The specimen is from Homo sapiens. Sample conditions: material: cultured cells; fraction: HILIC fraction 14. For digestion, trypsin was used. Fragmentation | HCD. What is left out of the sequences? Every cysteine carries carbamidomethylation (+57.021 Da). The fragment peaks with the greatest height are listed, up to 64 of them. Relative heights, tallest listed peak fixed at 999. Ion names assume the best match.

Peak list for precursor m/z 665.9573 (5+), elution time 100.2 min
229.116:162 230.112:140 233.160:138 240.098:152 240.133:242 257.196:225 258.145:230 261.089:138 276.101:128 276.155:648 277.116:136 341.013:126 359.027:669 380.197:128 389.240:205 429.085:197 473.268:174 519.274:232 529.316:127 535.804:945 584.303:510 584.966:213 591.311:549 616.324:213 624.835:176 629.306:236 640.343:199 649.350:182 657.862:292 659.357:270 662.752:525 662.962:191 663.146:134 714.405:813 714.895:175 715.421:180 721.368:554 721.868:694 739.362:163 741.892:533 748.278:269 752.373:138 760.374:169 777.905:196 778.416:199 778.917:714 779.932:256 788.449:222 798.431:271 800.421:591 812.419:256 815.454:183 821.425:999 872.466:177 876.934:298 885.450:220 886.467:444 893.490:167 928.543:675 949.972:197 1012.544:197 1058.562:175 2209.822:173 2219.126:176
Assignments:
m/z 230.11: internal QT
m/z 257.20: b2
m/z 258.15: y2-H2O
m/z 276.16: y2
m/z 277.12: internal EF
m/z 389.24: y3
m/z 473.27: b4
m/z 519.27: y4-NH3
m/z 591.31: b15 3+
m/z 649.35: b11-NH3 2+
m/z 657.86: b11 2+
m/z 714.41: b6
m/z 721.37: y11 2+
m/z 721.87: y11 2+ M+1
m/z 777.91: y12 2+
m/z 778.92: b13 2+
m/z 798.43: b7-NH3
m/z 812.42: y6
m/z 815.45: b7
m/z 821.43: y13 2+
m/z 876.93: y14-NH3 2+
m/z 885.45: y14 2+
m/z 886.47: b15 2+
m/z 928.54: b8
m/z 949.97: y15 2+
Peptide: KKSEIQTLKEEIEQSLTKRDEFEFLEK, 99%
Modified residues: none | Molecular formula: C147H241N37O50 | Calculated monoisotopic mass: 3324.7453 Da | Mass error: +1.4 ppm | Explained intensity: 49% | Bond coverage: 14 of 26 | Source protein: E3 ubiquitin/ISG15 ligase TRIM25 (TRIM25, Q14258) | Position in protein: 284-310 | Stretches of unproven order: S3-E4, I5-Q6, K9-E11, T17-E21, F22-F24, E26-K27